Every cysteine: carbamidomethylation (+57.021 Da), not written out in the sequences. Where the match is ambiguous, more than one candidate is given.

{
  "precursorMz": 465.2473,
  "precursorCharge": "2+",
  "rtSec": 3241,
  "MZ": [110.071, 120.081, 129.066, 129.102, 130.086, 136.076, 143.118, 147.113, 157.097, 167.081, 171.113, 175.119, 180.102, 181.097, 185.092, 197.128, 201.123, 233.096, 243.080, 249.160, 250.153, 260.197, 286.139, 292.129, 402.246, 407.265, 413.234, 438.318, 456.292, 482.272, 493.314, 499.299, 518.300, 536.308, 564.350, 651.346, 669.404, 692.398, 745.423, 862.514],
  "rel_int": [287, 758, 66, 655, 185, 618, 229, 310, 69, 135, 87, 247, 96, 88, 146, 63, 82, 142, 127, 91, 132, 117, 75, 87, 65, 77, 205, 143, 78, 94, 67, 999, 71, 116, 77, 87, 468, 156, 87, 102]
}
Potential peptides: {"EMGLPLNR": "firm"}
Elemental formula: C39H68N12O12S
Precursor error: +0.0 ppm
Explained intensity: 29%
Precursor neutral mass: 928.480 Da
Termini: one end was not made by the enzyme
Identified fragments: y1 (175.119), a2 (233.096), b2-H2O (243.080), y4++ (250.153), y3 (402.246), y4-NH3 (482.272), y4 (499.299), y6 (669.404)

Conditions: The proteins were cleaved with trypsin. Acquisition details: instrument Orbitrap Exploris 480, fragmentation HCD.